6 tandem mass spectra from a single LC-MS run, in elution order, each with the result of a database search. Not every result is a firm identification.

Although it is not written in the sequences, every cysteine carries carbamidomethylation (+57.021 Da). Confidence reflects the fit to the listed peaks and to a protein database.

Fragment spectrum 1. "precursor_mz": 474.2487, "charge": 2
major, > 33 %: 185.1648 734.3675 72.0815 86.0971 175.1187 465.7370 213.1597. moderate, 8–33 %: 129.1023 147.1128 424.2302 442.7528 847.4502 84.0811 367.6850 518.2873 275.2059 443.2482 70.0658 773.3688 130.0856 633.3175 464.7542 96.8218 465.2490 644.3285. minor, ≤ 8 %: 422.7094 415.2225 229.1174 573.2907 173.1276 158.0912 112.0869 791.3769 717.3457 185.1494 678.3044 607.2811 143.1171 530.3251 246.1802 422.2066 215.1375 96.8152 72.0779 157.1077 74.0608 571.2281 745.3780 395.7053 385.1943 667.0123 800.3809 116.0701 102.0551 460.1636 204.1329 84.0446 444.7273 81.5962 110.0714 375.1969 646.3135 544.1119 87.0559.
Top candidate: RISSEAER, 0.65
Neutral mass: 946.483 Da
Peak identities:
m/z 175.12: y1+
m/z 375.20: y3+
m/z 678.30: y6+
m/z 791.38: y7+
m/z 573.29: b5+
m/z 644.33: b6+
m/z 773.37: b7+
m/z 157.11: y1-H2O+
m/z 158.09: y1-NH3+
m/z 745.38: a7+
m/z 465.25: precursor-H2O++
m/z 465.74: precursor-NH3++
m/z 84.04: imm(E-H2O)
m/z 86.10: imm(L/I)
m/z 102.06: imm(E)
m/z 112.09: imm(R-NH3)

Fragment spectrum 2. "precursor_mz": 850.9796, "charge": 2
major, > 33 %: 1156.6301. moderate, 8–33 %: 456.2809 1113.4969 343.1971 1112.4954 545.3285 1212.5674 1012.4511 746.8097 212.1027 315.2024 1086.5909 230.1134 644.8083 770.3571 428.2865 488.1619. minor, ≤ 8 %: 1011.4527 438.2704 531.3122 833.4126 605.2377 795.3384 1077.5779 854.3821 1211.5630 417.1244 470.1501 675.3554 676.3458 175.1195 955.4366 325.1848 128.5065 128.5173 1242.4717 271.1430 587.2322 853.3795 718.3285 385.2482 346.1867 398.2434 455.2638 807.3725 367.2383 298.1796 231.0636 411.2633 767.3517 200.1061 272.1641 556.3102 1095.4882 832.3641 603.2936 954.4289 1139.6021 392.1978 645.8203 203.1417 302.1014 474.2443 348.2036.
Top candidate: unidentified
Neutral mass: 1699.945 Da

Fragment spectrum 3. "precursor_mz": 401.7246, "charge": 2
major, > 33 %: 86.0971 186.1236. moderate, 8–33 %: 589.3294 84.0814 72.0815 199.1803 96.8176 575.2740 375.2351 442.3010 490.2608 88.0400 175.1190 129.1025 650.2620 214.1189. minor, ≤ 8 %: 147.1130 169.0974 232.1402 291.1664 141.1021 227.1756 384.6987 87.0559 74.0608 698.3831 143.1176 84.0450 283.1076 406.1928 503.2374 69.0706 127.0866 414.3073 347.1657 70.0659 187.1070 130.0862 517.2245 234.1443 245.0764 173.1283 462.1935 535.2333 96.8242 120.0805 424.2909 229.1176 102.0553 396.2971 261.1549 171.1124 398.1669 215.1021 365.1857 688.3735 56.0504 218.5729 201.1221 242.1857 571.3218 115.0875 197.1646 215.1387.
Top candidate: NVVDSLR, 0.40
Neutral mass: 801.435 Da
Peak identities:
m/z 175.12: y1+
m/z 375.24: y3+
m/z 490.26: y4+
m/z 589.33: y5+
m/z 214.12: b2+
m/z 571.32: y5-H2O+
m/z 87.06: a1+
m/z 186.12: a2+
m/z 173.13: int SL-CO
m/z 187.11: int VD-CO
m/z 201.12: int SL
m/z 215.10: int VD
m/z 72.08: imm(V)
m/z 86.10: imm(L/I)
m/z 88.04: imm(D)

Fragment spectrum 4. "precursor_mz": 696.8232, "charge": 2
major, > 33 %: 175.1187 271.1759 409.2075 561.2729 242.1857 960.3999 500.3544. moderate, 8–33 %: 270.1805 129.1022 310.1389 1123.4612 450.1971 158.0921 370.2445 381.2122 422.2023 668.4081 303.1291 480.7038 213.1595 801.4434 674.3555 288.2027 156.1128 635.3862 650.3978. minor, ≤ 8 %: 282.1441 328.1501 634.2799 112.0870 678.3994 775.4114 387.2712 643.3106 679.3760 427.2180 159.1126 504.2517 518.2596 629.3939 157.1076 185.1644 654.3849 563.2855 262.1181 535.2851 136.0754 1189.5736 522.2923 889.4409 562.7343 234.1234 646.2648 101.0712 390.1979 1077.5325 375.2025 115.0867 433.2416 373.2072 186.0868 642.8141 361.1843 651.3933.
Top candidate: no reliable match
Neutral mass: 1391.632 Da

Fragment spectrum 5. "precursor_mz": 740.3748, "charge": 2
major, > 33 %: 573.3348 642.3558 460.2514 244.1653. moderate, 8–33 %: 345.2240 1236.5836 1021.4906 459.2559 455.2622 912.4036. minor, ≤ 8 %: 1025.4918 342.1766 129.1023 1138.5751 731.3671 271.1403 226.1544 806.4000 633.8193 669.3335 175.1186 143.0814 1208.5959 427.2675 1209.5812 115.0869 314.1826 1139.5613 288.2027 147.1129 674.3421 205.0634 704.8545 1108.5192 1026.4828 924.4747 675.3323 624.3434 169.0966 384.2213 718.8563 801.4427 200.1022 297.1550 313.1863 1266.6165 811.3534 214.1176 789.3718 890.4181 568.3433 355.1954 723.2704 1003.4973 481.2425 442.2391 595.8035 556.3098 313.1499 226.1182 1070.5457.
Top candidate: no reliable match
Neutral mass: 1478.735 Da

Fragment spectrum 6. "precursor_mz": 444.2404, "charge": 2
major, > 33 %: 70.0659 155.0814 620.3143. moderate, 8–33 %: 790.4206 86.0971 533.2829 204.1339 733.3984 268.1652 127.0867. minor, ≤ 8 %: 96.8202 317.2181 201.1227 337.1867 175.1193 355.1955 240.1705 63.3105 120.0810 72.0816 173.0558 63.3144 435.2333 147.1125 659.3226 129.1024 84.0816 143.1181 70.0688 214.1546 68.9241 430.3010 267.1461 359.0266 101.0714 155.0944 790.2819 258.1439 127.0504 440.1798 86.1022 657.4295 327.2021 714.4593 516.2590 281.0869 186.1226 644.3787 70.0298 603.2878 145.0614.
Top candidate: PGISPNFR, 0.75
Neutral mass: 886.466 Da
Peak identities:
m/z 175.12: y1+
m/z 533.28: y4+
m/z 267.15: y4++
m/z 620.31: y5+
m/z 733.40: y6+
m/z 790.42: y7+
m/z 155.08: b2+
m/z 268.17: b3+
m/z 355.20: b4+
m/z 516.26: y4-NH3+
m/z 603.29: y5-NH3+
m/z 337.19: b4-H2O+
m/z 127.09: a2+
m/z 240.17: a3+
m/z 327.20: a4+
m/z 435.23: precursor-H2O++
m/z 201.12: int IS
m/z 258.14: int GIS
m/z 70.07: imm(P)
m/z 86.10: imm(L/I)
m/z 120.08: imm(F)

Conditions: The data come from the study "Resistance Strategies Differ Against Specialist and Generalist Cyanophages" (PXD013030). The study examines how naturally resistant marine Synechococcus cyanobacteria resist infection by specialist and generalist cyanophages, and whether resistance acts outside the cell (blocking entry) or inside it (arrest during infection). Proteomics was run on cyanobacterial cultures infected with cyanophages, plus an uninfected culture. Cleaved with trypsin. Mass spectrometer: Q Exactive. Fragmentation method: HCD.